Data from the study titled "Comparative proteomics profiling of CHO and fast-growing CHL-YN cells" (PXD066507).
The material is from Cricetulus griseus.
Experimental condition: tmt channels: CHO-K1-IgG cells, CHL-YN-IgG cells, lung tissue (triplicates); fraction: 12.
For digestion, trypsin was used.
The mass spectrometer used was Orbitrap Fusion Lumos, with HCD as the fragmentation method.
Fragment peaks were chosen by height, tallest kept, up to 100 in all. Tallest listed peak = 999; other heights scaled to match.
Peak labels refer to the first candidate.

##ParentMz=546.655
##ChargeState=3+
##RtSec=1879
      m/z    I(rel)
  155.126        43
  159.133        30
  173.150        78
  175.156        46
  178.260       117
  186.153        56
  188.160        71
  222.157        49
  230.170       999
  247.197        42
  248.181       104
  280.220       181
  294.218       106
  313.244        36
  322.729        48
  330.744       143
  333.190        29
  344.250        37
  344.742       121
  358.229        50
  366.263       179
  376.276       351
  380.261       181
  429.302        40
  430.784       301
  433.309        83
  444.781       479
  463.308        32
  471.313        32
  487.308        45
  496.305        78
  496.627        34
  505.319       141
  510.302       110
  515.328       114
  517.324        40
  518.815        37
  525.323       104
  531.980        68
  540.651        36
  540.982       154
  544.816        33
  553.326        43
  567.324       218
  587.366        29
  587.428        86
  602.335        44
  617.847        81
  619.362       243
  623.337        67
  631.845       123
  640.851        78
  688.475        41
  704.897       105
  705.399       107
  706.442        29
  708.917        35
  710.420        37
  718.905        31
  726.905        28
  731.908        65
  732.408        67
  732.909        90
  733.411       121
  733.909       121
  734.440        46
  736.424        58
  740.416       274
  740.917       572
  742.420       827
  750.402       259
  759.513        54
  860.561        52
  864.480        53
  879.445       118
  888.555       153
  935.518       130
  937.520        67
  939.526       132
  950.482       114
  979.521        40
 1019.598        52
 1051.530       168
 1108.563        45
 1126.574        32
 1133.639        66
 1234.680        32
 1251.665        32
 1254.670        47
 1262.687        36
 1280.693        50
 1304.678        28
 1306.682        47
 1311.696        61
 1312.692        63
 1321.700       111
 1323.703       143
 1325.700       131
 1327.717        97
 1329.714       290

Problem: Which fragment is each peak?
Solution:
376.276,y1
505.319,y2
619.362,y3
750.402,y4
879.445,y5
950.482,y6
1051.530,y7
587.428,b1
294.218,b1++
688.475,b2
344.742,b2++
759.513,b3
380.261,b3++
888.555,b4
444.781,b4++
1019.598,b5
510.302,b5++
1133.639,b6
567.324,b6++
1262.687,b7
631.845,b7++
487.308,y2-H2O
602.335,y3-NH3
623.337,b7-NH3++
860.561,a4
1234.680,a7
540.651,prec-H2O+++
540.982,prec-NH3+++
230.170,tag ion

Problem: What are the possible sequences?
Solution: (+229.16)-K(+229.16)TAEMNEK(+229.16)
Reliability: 99%

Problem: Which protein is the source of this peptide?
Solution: SWI/SNF-related matrix-associated actin-dependent regulator of chromatin subfamily A member 5 (I79_013613, G3HRY8), residues 834 to 841 (other genes whose proteins hold it: 3).

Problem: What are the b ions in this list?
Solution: b1, b2, b3, b4, b5, b6 and b7.

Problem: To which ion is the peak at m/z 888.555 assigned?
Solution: The ion observed at m/z 888.555 is b4. It represents the first 4 residues (KTAE), charge 1+.